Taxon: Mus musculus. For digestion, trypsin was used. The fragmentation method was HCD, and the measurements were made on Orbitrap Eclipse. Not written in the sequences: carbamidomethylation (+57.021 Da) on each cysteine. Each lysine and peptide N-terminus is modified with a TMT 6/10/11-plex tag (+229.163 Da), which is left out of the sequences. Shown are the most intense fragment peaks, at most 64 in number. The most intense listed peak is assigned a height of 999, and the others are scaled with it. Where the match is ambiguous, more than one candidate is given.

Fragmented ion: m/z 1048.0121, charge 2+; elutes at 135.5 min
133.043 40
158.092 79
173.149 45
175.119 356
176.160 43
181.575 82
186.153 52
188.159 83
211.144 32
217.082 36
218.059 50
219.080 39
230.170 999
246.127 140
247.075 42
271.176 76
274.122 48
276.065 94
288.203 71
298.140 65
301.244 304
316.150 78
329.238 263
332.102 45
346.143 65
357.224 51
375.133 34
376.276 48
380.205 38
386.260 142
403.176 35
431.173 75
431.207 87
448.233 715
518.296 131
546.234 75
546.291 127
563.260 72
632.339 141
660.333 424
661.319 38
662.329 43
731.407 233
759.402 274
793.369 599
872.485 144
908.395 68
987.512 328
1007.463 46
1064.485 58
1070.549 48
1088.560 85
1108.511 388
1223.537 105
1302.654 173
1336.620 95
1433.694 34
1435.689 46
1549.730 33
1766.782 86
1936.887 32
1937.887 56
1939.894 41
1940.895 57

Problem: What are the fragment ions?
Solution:
ion	m/z
immonium C(cam)	133.043
y1-NH3	158.092
y1	175.119
int. DT	217.082
int. GC	218.059
int. DM-CO	219.080
cleaved tag	230.170
int. CL-CO	246.127
int. DM	247.075
y2-NH3	271.176
int. CL	274.122
int. DC	276.065
y2	288.203
int. DTV-H2O	298.140
a1	301.244
int. DTV	316.150
b1	329.238
int. GCN	332.102
int. VDM	346.143
int. VDC	375.133
b2	386.260
int. GCNV	431.173
y3-NH3	431.207
y3	448.233
a3	518.296
y4-NH3	546.234
b3	546.291
y4	563.260
a4	632.339
b4	660.333
y5	662.329
a5	731.407
b5	759.402
y6	793.369
b6	872.485
y7	908.395
b7	987.512
y8	1007.463
b8-H2O	1070.549
b8	1088.560
y9	1108.511
y10	1223.537
b10	1302.654
y11	1336.620
b11	1433.694
y12	1435.689
y13	1549.730
y15	1766.782

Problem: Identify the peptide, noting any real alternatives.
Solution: VGCNVLDTVDMVDCLR
ID confidence: 0.99